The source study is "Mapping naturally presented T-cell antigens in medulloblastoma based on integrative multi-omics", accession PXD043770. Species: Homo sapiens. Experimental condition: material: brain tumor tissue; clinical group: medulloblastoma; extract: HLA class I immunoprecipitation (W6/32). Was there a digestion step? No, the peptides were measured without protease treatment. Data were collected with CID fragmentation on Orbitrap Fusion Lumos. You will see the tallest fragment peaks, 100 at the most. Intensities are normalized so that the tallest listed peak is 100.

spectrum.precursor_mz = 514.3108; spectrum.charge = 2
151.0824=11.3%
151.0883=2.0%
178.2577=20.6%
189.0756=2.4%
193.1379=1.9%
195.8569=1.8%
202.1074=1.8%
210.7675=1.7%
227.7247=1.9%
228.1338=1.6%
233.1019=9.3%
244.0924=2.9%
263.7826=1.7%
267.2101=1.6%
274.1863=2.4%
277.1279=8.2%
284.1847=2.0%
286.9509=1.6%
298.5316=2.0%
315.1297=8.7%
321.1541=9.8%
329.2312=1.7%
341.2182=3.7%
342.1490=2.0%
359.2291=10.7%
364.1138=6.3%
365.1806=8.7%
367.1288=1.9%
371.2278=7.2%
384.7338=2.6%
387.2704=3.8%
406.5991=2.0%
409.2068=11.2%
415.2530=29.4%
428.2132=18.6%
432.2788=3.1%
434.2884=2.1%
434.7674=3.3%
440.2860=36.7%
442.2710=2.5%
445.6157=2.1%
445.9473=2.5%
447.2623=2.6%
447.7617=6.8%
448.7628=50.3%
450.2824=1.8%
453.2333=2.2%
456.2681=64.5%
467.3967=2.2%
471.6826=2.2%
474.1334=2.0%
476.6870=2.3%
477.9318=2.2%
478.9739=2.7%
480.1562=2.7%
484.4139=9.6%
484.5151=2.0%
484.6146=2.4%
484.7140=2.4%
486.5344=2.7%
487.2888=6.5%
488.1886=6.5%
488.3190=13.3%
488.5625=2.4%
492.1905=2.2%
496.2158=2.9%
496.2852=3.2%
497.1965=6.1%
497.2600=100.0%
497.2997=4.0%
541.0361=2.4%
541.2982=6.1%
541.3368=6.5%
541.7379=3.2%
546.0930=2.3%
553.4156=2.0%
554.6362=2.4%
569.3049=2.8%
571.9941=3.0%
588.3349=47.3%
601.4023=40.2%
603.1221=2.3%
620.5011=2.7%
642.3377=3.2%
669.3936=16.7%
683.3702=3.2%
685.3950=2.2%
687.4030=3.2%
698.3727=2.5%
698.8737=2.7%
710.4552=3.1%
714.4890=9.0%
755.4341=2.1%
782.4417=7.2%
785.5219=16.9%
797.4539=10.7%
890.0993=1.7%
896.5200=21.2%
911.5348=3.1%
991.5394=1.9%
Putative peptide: VQLVTQQVI, 99%
Calculated monoisotopic mass: 1026.6073 Da
Precursor error: -0.3 ppm
Matched intensity: 21%
Backbone bonds with an ion: 7 of 8
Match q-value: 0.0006
Protein match: ARF GTPase-activating protein GIT2 (GIT2, Q14161)
Residues the ladder does not order: V1-Q2
Matched peaks: 228.1338 = b2, 341.2182 = b3, 359.2291 = y3, 440.2860 = b4, 487.2888 = y4, 541.3368 = b5, 588.3349 = y5, 669.3936 = b6, 687.4030 = y6, 797.4539 = b7, 896.5200 = b8